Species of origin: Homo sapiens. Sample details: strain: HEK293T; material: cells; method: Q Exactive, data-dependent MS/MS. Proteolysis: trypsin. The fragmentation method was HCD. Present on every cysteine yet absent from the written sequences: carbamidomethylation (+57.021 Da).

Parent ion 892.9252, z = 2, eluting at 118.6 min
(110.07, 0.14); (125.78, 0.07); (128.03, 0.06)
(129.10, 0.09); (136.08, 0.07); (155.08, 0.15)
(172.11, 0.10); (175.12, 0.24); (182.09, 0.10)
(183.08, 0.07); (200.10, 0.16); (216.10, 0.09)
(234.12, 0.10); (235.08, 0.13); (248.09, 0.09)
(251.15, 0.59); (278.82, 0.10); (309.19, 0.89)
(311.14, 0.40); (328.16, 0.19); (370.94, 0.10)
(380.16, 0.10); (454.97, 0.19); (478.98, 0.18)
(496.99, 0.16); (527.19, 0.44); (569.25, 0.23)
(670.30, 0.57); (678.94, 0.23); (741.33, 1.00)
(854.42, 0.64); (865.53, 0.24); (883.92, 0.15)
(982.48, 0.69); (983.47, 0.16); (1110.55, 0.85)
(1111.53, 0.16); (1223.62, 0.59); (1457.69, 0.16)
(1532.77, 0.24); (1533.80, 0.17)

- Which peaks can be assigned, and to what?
  y6 at 741.33, y9 at 1110.55, y8 at 982.48, y7 at 854.42, y10 at 1223.62, y5 at 670.30, b3-17 at 311.14, y1 at 175.12, y4 at 569.25, b3 at 328.16, b2 at 200.10, y12 at 1457.69, p-18^2 at 883.92, int(SM[+15.9949]) at 235.08, b2-18 at 182.09, a2 at 172.11, int(QS) at 216.10, b2-17 at 183.08, Y immonium at 136.08

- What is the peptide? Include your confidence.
  QAQSM[+15.9949]IQQLATYCAR [99%]

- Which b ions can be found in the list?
  b2 and b3.

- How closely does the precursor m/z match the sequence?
  The theoretical value, m/z 892.9245, yields a relative error of +0.7 ppm.

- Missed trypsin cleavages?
  There are none.